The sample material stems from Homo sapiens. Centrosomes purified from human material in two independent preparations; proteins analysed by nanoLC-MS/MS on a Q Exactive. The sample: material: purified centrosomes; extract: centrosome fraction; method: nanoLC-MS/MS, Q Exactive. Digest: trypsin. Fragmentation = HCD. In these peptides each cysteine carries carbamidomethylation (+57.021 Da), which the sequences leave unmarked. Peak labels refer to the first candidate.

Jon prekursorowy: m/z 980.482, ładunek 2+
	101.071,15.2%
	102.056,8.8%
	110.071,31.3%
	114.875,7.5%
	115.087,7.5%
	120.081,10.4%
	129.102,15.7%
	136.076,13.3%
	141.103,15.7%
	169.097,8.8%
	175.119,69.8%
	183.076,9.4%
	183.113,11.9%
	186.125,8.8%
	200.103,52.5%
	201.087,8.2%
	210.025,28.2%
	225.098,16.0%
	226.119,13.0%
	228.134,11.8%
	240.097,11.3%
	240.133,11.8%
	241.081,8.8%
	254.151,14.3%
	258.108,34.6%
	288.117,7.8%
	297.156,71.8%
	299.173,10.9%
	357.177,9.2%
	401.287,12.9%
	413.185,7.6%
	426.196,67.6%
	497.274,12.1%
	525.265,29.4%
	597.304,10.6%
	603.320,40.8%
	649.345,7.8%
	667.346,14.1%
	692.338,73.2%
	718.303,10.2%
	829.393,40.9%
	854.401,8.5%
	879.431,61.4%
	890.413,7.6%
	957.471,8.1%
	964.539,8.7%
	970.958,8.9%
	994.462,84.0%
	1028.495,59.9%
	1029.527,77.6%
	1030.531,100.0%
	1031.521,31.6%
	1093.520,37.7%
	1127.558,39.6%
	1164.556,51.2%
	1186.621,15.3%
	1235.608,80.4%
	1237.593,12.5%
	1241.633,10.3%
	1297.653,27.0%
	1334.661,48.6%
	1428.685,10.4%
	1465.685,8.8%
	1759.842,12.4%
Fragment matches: 175.119 -> y1 | 603.320 -> y5 | 879.431 -> y7 | 994.462 -> y8 | 1093.520 -> y9 | 1164.556 -> y10 | 1235.608 -> y11 | 1334.661 -> y12 | 1759.842 -> y16 | 200.103 -> b2 | 297.156 -> b3 | 183.076 -> b2-NH3 | 970.958 -> prec-H2O²⁺ | 357.177 -> int QEV | 426.196 -> int PAQE | 525.265 -> int PAQEV | 101.071 -> Imm-Q | 102.056 -> Imm-E | 120.081 -> Imm-F
Best match: AQPAQEVAAVDFESNNIR isolated at M+1
Certainty: high
Mods: none
Elemental formula: C83H131N25O30
Calculated mass: 1957.9494 Da
Explained intensity: 46%
From protein: Protein moonraker (KIAA0753, Q2KHM9)
Residues: 719-736